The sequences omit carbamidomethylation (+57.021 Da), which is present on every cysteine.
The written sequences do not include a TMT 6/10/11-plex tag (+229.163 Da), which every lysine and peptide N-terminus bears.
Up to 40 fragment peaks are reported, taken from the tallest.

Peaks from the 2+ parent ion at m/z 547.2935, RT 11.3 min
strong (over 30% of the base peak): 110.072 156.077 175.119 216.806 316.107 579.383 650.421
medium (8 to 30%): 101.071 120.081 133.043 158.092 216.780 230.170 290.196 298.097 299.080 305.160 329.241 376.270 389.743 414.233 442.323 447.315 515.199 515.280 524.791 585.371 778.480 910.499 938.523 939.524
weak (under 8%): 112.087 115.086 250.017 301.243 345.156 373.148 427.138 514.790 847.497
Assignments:
101.071: Q immonium
110.072: H immonium
133.043: C(cam) immonium
156.077: y1
230.170: intact tag
298.097: y2-H2O
301.243: a1
316.107: y2
329.241: b1
389.743: b5++
427.138: y3-NH3
442.323: b2
515.199: y4
579.383: b3
650.421: b4
778.480: b5
Putative IDs:
#1 VLHAQCH - 0.99
Chemical formula: C44[13C]4H77N14[15N]O12S | Monoisotopic mass: 1092.5701 Da | Precursor mass error: +2.1 ppm | Explained intensity: 59% | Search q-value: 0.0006 | Source protein: Alpha-2-HS-glycoprotein (Ahsg, P24090) | Protein positions: 127-133 | Termini: one end was not made by the enzyme

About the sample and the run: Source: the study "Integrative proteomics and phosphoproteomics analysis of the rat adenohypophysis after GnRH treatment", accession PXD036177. Sampled organism(s): Rattus norvegicus. Experimental condition: material: adenohypophysis; multiplexed conditions: negative control and GnRH (gonadorelin) treated. Cleavage enzyme: trypsin. Acquisition details: instrument Q Exactive HF, fragmentation HCD.